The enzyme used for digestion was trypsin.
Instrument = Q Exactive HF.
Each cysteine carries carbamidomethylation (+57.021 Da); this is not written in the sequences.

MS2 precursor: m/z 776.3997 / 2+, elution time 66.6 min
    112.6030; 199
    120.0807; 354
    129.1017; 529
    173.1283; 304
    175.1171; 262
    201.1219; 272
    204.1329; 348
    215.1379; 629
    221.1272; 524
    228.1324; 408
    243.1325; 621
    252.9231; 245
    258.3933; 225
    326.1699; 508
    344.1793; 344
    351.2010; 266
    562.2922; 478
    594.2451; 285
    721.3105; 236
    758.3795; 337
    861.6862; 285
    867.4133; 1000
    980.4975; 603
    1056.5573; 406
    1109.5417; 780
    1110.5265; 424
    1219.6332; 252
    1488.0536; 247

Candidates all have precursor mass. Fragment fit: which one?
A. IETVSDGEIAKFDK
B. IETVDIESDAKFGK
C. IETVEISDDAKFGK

Candidate C: IETVEISDDAKFGK. Totals of matched b and y ions: 3 for A, 5 for B and 7 for C.

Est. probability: 0.99
Annotation:
y2	204.13
y3	351.20
y8	867.41
y9	980.50
y10	1109.54
b2	243.13
b3	344.18
y1-H2O	129.10
b3-H2O	326.17
a2	215.14
internal TV-CO	173.13
internal TV	201.12
imm(F)	120.08